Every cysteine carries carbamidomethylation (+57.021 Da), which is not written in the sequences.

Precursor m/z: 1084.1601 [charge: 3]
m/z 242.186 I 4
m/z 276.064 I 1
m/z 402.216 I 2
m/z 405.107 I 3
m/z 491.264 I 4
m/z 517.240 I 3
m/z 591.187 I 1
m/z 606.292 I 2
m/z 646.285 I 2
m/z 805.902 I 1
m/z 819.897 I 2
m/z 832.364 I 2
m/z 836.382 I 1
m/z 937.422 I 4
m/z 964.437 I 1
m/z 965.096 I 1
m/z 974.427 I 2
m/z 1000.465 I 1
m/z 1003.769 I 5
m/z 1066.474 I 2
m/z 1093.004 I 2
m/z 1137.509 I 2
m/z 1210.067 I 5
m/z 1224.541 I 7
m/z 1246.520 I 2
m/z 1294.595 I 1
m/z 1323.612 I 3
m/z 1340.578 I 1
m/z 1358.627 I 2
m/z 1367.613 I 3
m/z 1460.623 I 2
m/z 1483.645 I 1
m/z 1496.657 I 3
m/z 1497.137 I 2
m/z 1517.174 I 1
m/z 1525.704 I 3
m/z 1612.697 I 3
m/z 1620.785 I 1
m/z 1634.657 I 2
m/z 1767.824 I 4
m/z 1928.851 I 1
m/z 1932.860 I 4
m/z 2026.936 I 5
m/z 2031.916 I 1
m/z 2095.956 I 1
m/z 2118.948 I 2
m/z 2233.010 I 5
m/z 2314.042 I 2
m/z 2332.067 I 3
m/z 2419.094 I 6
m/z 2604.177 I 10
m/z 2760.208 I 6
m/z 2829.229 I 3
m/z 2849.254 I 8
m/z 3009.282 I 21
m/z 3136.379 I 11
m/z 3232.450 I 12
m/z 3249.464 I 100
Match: none found

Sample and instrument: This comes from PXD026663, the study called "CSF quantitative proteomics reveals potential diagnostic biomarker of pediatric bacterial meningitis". The analysed material came from Homo sapiens. Sample conditions: material: cerebrospinal fluid. Enzyme used for proteolysis: trypsin. Spectra were acquired on Q Exactive. Fragment m/z values are singly charged equivalents where a charge could be assigned, and as recorded otherwise.